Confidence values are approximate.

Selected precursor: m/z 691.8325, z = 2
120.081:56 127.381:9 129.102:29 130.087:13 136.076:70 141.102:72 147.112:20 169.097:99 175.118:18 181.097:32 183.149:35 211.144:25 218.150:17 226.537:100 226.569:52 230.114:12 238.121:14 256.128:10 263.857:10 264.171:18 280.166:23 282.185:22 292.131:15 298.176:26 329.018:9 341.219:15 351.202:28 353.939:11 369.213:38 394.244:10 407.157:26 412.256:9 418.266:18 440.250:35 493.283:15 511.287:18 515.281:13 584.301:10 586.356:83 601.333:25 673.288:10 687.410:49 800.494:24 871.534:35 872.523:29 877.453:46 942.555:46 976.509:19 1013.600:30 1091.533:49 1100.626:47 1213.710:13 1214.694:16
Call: YQDVFEPSEIR, probability 99%
PTMs: none | Molecular formula: C62H91N15O21 | Cleavages seen: 5 of 10 | From protein: Transcription elongation factor Spt6 (FOMPIDRAFT_1024572, S8E185) | Residues: 276-286 | Neutral mass: 1381.650 Da
Peak annotations:
  136.08 imm(Y)
  120.08 imm(F)
  1091.53 y9
  877.45 y7
  407.16 b3
  601.33 y5
  976.51 y8
  175.12 y1
  292.13 b2
  584.30 y5-17

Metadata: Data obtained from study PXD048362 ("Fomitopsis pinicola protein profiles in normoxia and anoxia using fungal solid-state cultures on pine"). Biological source: Fomitopsis pinicola. The protease used was trypsin. Data were collected on Orbitrap Exploris 480.